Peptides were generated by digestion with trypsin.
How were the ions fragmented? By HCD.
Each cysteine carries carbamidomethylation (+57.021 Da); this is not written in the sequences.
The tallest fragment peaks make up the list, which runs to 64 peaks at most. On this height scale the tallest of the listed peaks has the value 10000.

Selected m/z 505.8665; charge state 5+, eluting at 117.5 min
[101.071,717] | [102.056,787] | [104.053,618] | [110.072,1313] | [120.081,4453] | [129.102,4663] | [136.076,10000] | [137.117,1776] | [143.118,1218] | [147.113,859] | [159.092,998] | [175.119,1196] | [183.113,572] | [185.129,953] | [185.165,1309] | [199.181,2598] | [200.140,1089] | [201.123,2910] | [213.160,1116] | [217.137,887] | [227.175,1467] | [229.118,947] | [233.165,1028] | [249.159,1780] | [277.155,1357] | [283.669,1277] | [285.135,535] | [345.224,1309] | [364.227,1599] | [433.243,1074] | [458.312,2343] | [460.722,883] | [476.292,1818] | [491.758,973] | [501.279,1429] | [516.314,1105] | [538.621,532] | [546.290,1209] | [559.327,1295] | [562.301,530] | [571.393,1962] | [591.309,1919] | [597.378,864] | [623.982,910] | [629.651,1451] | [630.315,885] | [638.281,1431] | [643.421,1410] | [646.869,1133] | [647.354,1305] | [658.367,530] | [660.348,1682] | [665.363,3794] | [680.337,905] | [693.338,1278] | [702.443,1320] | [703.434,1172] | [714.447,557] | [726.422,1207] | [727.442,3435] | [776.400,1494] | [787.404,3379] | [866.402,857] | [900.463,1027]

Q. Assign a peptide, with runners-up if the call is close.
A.
* AKYIYDSAFHPDTGEKMILIGR (prob. 99%)

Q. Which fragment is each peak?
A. 175.119 -> y_1 | 345.224 -> y_3 | 458.312 -> y_4 | 571.393 -> y_5 | 702.443 -> y_6 | 559.327 -> y_10++ | 665.363 -> y_12++ | 538.621 -> y_14+++ | 562.301 -> y_15+++ | 591.309 -> y_16+++ | 629.651 -> y_17+++ | 200.140 -> b_2 | 476.292 -> b_4 | 183.113 -> b_2-NH3 | 102.056 -> imm(E) | 104.053 -> imm(M) | 110.072 -> imm(H) | 120.081 -> imm(F) | 136.076 -> imm(Y)